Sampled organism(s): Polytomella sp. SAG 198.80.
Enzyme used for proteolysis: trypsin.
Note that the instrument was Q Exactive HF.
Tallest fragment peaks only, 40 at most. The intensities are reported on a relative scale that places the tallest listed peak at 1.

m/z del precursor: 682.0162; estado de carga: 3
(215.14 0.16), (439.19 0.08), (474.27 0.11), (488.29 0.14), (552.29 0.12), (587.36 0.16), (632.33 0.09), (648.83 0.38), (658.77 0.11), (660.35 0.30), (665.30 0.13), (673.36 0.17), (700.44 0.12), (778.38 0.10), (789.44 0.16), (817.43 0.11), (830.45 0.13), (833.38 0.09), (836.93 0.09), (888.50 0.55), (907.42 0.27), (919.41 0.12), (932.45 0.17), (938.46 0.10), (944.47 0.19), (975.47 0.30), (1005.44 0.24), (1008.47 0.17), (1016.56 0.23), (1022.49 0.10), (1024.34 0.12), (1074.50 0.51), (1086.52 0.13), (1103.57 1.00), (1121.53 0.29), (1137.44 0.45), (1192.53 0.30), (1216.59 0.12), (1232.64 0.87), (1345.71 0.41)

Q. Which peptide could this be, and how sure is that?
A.
1. EIEGGNVLESQGMLVANRK, probability 0.99

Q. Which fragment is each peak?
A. 1103.57 = y10, 1232.64 = y11, 888.50 = y8, 1345.71 = y12, 1016.56 = y9, 673.36 = y12^2, 215.14 = a2, 587.36 = y5, 488.29 = y4, 552.29 = y10^2, 700.44 = y6, 836.93 = y16^2

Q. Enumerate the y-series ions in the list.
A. y4, y5, y6, y8, y9, y10, y11, y12 and y16.

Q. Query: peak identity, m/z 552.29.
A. It is y10^2 at m/z 552.29: the last 10 residues (SQGMLVANRK), charge 2+.